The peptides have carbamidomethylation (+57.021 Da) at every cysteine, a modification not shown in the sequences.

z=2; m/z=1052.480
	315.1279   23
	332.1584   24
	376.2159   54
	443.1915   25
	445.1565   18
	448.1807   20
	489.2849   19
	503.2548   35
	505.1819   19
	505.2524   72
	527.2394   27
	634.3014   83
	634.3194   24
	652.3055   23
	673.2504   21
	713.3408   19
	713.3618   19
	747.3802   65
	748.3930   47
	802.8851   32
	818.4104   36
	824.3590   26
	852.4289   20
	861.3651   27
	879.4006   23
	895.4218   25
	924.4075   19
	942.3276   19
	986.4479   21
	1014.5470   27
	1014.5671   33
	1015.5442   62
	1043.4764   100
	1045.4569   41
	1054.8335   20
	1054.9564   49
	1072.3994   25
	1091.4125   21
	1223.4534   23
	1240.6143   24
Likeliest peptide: GEQQGSMENEPVALEETQK
Chance of being right: 99%
Modified residues: none; Chemical formula: C85H138N24O36S; Theoretical neutral mass: 2102.9426 Da; Share of listed intensity explained: 45%; Cleavages seen: 9 of 18; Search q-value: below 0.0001; Protein: Fatty acid 2-hydroxylase (FA2H, Q7L5A8); Taxon: Homo sapiens; Measured neutral mass: 2102.945 Da
Marked peaks:
m/z 315.1279: b3+
m/z 376.2159: y3+
m/z 443.1915: b4+
m/z 505.2524: y4+
m/z 634.3014: y5+
m/z 747.3802: y6+
m/z 802.8851: y14++
m/z 818.4104: y7+
m/z 895.4218: y16++
m/z 1014.5470: y9+
m/z 1043.4764: precursor-H2O++
m/z 1072.3994: b10-H2O+
m/z 1240.6143: y11-NH3+

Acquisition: The sample under study is from Homo sapiens. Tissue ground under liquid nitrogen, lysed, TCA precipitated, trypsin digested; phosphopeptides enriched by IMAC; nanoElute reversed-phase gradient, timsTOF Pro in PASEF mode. Sample conditions: material: esophagogastric junction tissue. The proteins underwent trypsin digestion.